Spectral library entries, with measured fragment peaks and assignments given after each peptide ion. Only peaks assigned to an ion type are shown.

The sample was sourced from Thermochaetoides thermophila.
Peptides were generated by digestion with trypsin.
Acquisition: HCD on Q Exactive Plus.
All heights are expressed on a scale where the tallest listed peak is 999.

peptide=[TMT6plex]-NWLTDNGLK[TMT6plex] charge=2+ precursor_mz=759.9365
159.091  44 (imm(W))
230.170  999 (whole tag)
316.217  111 (a(1))
344.212  738 (b(1))
376.275  705 (y(1))
489.358  130 (y(2))
502.297  303 (a(2))
530.291  631 (b(2))
546.380  275 (y(3))
615.379  87 (a(3))
643.375  501 (b(3))
660.423  930 (y(4))
744.423  195 (b(4))
750.930  319 (precursor-H2O++)
751.425  943 (precursor-NH3++)
775.450  314 (y(5))
842.426  62 (b(5)-NH3)
859.449  808 (b(5))
876.497  781 (y(6))
973.488  165 (b(6))
989.582  431 (y(7))
1013.478  47 (b(7)-NH3)
1030.514  182 (b(7))
1143.597  211 (b(8))
1158.630  54 (y(8)-NH3)
1175.659  328 (y(8))
Reliability: 99%

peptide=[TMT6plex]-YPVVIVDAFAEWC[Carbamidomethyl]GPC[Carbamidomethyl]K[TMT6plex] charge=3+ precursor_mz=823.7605
120.080  182 (imm(F))
133.043  42 (imm(C(cam)))
159.091  313 (imm(W))
191.117  33 (int. AF-CO)
201.086  41 (int. AE)
213.159  25 (int. VI)
215.102  46 (int. VD)
219.112  53 (int. AF)
230.169  163 (whole tag)
286.139  50 (int. VDA)
317.182  126 (y(3)++)
328.185  145 (int. IVD)
345.693  30 (y(4)++)
347.116  28 (int. WC[Carbamidomethyl])
348.154  41 (int. FAE)
365.237  28 (a(1))
376.274  204 (y(1))
393.232  129 (b(1))
425.707  73 (y(5)++)
427.253  21 (int. VIVD)
536.303  103 (y(2))
589.353  167 (b(3))
633.357  434 (y(3))
660.427  35 (a(4))
688.421  836 (b(4))
690.378  999 (y(4))
692.320  35 (y(9)++)
801.505  496 (b(5))
833.385  51 (y(5)-NH3)
850.409  561 (y(5))
900.574  152 (b(6))
1015.600  294 (b(7))
1036.487  253 (y(6))
1086.636  332 (b(8))
1147.520  29 (y(7)-H2O)
1165.531  118 (y(7))
1233.703  113 (b(9))
1236.564  86 (y(8))
1304.744  75 (b(10))
1433.778  120 (b(11))
Reliability: 99%

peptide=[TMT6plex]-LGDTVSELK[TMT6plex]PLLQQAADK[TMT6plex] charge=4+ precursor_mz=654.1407
101.071  19 (imm(Q))
183.149  54 (int. PL-CO)
211.144  88 (int. PL)
217.082  18 (int. DT)
230.170  149 (whole tag)
242.149  28 (int. LQ)
257.124  18 (int. QQ)
324.227  48 (int. PLL)
372.215  32 (y(5)-H2O++)
376.275  238 (y(1))
436.244  22 (y(6)-H2O++)
452.286  63 (int. PLLQ)
471.348  37 (int. LK[TMT6plex])
491.302  234 (y(2))
515.302  86 (b(3))
562.339  408 (y(3))
580.344  45 (int. PLLQQ)
598.339  41 (b(4)-H2O)
600.391  25 (int. ELK[TMT6plex])
616.349  147 (b(4))
633.376  296 (y(4))
681.485  18 (int. LK[TMT6plex]PL)
687.423  194 (a(5))
692.416  28 (b(9)-H2O++)
701.420  999 (b(9)++)
715.418  118 (b(5))
744.409  58 (y(5)-NH3)
749.949  18 (b(10)++)
761.435  116 (y(5))
784.437  35 (b(6)-H2O)
802.451  32 (b(6))
806.489  228 (b(11)++)
863.030  199 (b(12)++)
872.465  30 (y(6)-NH3)
889.490  31 (y(6))
927.060  143 (b(13)++)
931.492  88 (b(7))
991.089  25 (b(14)++)
1044.577  24 (b(8))
1212.712  24 (y(9))
Reliability: 99%

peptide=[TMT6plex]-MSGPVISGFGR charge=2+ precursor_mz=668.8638
120.080  274 (imm(F))
158.092  99 (y(1)-NH3)
175.118  389 (y(1))
215.113  114 (y(2)-NH3)
230.169  999 (whole tag)
333.215  226 (a(1))
361.210  267 (b(1))
436.229  69 (y(4))
448.242  201 (b(2))
505.263  250 (b(3))
506.234  70 (y(5)-NH3)
523.260  119 (y(5))
636.345  99 (y(6))
659.861  284 (precursor-H2O++)
673.387  167 (a(5))
701.383  611 (b(5))
786.473  73 (a(6))
814.469  390 (b(6))
832.467  180 (y(8))
889.487  306 (y(9))
901.500  173 (b(7))
958.518  278 (b(8))
976.518  711 (y(10))
1105.589  87 (b(9))
Reliability: 99%

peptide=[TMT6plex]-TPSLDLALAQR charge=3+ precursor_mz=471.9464
157.133  67 (int. LA-CO)
158.092  15 (y(1)-NH3)
175.118  159 (y(1))
185.128  48 (int. LA)
200.102  34 (int. AQ)
201.123  68 (int. SL)
229.118  73 (int. LD)
230.170  78 (whole tag)
286.150  70 (y(2)-NH3)
303.176  70 (y(2))
303.221  30 (a(1))
331.217  183 (b(1))
357.186  40 (y(3)-NH3)
374.213  315 (y(3))
413.202  35 (int. PSLD)
470.271  28 (y(4)-NH3)
487.298  522 (y(4))
497.291  152 (b(3)-H2O)
515.301  359 (b(3))
541.307  15 (y(5)-NH3)
558.334  494 (y(5))
600.391  54 (a(4))
610.376  17 (b(4)-H2O)
628.385  154 (b(4))
671.419  152 (y(6))
725.403  27 (b(5)-H2O)
743.412  999 (b(5))
786.447  125 (y(7))
828.503  20 (a(6))
856.497  110 (b(6))
899.532  21 (y(8))
927.534  82 (b(7))
Reliability: 99%